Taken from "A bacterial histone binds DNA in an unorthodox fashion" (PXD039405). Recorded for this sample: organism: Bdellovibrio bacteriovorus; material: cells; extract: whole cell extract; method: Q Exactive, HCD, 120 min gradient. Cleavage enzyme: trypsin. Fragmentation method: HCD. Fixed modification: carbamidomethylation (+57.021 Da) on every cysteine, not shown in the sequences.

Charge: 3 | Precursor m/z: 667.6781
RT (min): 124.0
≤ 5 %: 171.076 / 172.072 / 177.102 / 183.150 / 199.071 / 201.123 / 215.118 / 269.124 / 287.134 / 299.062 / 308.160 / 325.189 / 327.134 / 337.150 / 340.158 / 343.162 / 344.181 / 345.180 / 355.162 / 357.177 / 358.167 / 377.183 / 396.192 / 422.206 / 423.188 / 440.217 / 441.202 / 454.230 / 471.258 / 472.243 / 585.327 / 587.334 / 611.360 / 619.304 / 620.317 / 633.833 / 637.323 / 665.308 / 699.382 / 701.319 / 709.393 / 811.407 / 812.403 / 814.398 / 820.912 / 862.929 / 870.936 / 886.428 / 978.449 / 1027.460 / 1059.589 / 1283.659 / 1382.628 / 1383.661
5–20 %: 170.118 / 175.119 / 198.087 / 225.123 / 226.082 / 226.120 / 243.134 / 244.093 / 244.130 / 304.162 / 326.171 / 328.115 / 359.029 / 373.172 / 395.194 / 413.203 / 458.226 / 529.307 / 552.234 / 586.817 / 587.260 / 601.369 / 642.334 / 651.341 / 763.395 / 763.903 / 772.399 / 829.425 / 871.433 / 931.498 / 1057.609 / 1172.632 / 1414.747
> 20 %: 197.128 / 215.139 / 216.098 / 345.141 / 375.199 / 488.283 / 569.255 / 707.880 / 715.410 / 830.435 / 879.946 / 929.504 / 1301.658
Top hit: EITNEIEDKVDNILAER
P(correct): 0.99
Theoretical neutral mass: 2000.0062 Da; Precursor error: +3.1 ppm; Matched intensity: 83%; Bonds covered: 15 of 16; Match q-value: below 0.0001; From protein: Prepilin-type cleavage/methylation domain-containing protein (B9G79_05670, A0A1Z3N6H4); Position in protein: 41-57; Species: Bdellovibrio bacteriovorus
Peak annotations: {"y1": 175.119, "TN-18 internal": 198.087, "a2": 215.139, "TN internal": 216.098, "b2-18": 225.123, "NE-18 internal": 226.082, "b2": 243.134, "NE internal": 244.093, "DK internal": 244.130, "y2-17": 287.134, "y2": 304.162, "b3-18": 326.171, "DNI internal": 343.162, "b3": 344.181, "TNE internal": 345.141, "EDK-18 internal": 355.162, "NEI internal": 357.177, "y3-17": 358.167, "EDK internal": 373.172, "y3": 375.199, "b4-18": 440.217, "b4-17": 441.202, "b4": 458.226, "y4-17": 471.258, "EDKV internal": 472.243, "y4": 488.283, "y9^2": 529.307, "b5-18": 569.255, "y10^2": 586.817, "b5": 587.260, "y5": 601.369, "y11-18^2": 642.334, "y11^2": 651.341, "y12^2": 707.880, "y6": 715.410, "y13-18^2": 763.395, "y13-18^2 iso1": 763.903, "y13^2": 772.399, "y14-17^2": 820.912, "y14^2": 829.425, "y7": 830.435, "y15-18^2": 870.936, "y15-17^2": 871.433, "y15^2": 879.946, "y8": 929.504, "y9": 1057.609, "y10": 1172.632, "y11-18": 1283.659, "y11": 1301.658, "b12-18": 1382.628, "y12": 1414.747}